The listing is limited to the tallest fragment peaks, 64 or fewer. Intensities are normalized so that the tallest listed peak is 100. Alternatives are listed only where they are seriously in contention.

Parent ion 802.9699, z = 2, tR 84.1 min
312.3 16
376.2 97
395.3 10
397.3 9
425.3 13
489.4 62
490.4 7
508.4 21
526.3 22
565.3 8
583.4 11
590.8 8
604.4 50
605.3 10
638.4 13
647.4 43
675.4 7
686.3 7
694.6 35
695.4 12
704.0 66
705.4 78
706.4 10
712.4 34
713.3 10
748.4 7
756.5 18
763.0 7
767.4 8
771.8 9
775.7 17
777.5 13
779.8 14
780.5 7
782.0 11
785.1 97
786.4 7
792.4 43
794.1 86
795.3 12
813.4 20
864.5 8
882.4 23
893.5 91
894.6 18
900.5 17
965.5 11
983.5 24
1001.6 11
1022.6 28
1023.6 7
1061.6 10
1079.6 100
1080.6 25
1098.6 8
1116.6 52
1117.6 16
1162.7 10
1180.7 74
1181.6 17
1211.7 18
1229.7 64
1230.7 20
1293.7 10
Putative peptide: VVLLTGETSTDLK(tmt)
P(correct): 99%
Calculated mass: 1603.9235 Da
Matched intensity: 81%
From protein: U5 small nuclear ribonucleoprotein 200 kDa helicase (SNRNP200, O75643)
Neutral mass: 1603.925 Da
Annotation:
312.3	b3
376.2	y1
397.3	a4
425.3	b4
489.4	y2
490.4	y2 M+1
508.4	b5-H2O
526.3	b5
565.3	b6-H2O
583.4	b6
590.8	y9++
604.4	y3
605.3	y3 M+1
647.4	y10++
704.0	y11++
705.4	y4
706.4	y4 M+1
712.4	b7
713.3	b7 M+1
792.4	y5
794.1	p-H2O++
813.4	b8
882.4	b9-H2O
893.5	y6
894.6	y6 M+1
900.5	b9
983.5	b10-H2O
1001.6	b10
1022.6	y7
1023.6	y7 M+1
1061.6	y8-H2O
1079.6	y8
1080.6	y8 M+1
1098.6	b11-H2O
1116.6	b11
1117.6	b11 M+1
1162.7	y9-H2O
1180.7	y9
1181.6	y9 M+1
1211.7	b12-H2O
1229.7	b12
1230.7	b12 M+1
1293.7	y10

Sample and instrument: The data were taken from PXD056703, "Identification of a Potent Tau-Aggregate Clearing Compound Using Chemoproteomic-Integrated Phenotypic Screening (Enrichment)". The sample was taken from Homo sapiens. Live SH-SY5Y cells treated with probe (5 µM) ± competitor (25 µM) 30 min; lysis, CuAAC click to biotin-azide, MeOH/CHCl3 precipitation, reduction/alkylation, streptavidin enrichment, on-bead trypsin digestion, TMT labelling, fractionation; Orbitrap Fusion Lumos. Recorded for this sample: strain: SH-SY5Y; material: cell lysate; extract: streptavidin enrichment of probe-labelled proteins. The proteins were cleaved with trypsin. The fragmentation method was CID, and the measurements were made on Orbitrap Fusion Lumos. Expect fragment mass errors of up to 0.5 m/z.